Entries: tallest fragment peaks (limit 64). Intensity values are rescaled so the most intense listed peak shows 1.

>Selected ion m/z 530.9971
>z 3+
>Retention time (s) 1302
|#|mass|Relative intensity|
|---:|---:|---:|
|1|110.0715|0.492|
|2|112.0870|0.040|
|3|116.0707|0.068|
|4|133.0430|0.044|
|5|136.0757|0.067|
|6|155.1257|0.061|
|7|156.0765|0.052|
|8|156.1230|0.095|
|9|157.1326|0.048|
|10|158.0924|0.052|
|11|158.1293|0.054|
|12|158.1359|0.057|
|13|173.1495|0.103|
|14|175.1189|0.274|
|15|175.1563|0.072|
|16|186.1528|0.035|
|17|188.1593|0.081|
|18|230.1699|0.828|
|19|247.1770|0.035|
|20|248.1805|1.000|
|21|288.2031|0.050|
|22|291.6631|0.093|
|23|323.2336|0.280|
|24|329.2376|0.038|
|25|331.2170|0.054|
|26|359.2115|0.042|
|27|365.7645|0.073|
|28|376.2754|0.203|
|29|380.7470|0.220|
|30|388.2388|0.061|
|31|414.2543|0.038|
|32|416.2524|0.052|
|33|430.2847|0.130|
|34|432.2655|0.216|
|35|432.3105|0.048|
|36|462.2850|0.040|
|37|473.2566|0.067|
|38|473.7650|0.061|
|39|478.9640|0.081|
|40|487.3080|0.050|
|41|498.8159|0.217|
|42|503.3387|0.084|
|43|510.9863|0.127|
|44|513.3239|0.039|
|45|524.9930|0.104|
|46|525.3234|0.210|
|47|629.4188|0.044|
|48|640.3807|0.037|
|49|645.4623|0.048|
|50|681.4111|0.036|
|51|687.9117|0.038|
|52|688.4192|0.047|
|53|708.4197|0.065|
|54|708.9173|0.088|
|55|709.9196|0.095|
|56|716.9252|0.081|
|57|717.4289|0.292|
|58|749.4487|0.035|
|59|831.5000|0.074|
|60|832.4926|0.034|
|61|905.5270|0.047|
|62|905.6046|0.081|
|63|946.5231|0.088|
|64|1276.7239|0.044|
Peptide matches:
#1 (+229.16)-EK(+229.16)DDLK(+229.16)R	fair
Fragment ions: 175.1189 is y1; 645.4623 is y3; 323.2336 is y3 2+; 380.7470 is y4 2+; 359.2115 is b1; 831.5000 is b3; 416.2524 is b3 2+; 946.5231 is b4; 473.7650 is b4 2+; 158.0924 is y1-NH3; 331.2170 is a1; 524.9930 is parent-H2O 3+; 525.3234 is parent-NH3 3+; 112.0870 is imm. R-NH3; 230.1699 is tag ion

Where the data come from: The sample comes from Oreochromis niloticus niloticus. Sample details: fraction: 10. Digestion enzyme: trypsin. The spectra come from Q Exactive, and fragmentation was by HCD.